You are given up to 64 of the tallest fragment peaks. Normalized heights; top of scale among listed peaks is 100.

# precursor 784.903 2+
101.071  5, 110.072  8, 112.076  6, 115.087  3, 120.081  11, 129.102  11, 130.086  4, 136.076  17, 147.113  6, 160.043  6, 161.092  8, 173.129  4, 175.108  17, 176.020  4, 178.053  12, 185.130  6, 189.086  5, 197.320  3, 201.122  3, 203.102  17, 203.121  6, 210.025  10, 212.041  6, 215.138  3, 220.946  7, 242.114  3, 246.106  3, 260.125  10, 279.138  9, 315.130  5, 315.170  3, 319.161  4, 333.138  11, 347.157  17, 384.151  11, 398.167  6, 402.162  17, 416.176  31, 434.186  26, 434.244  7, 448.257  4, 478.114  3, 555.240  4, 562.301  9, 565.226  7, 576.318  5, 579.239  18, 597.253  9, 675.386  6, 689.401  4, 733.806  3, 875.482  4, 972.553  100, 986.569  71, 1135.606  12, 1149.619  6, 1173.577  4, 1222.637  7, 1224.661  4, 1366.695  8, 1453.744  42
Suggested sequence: SSGTSYPDVLKC[Propionamide]LK
Chance of being right: 40%
Lower-ranked matches: none found
What each peak is:
| m/z | ion |
|---|---|
| 986.569 | y8 |
| 136.076 | Y immonium |
| 402.162 | b5-H2O |
| 333.138 | b4 |
| 129.102 | y1-H2O |
| 565.226 | b6-H2O |
| 434.244 | y3 |
| 147.113 | y1 |
| 1149.619 | y9 |
| 315.130 | b4-H2O |
| 130.086 | y1-NH3 |
| 246.106 | int(SGT) |

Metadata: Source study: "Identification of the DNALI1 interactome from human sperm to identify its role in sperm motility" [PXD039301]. Biological source: Homo sapiens. Sample details: material: sperm; treatment: IgG control immunoprecipitation; extract: immunoprecipitate, in-gel digest. The protein sample was treated with trypsin for digestion. The experiment used Orbitrap Fusion as its mass spectrometer. Note that fragments of known charge are reported as if singly charged.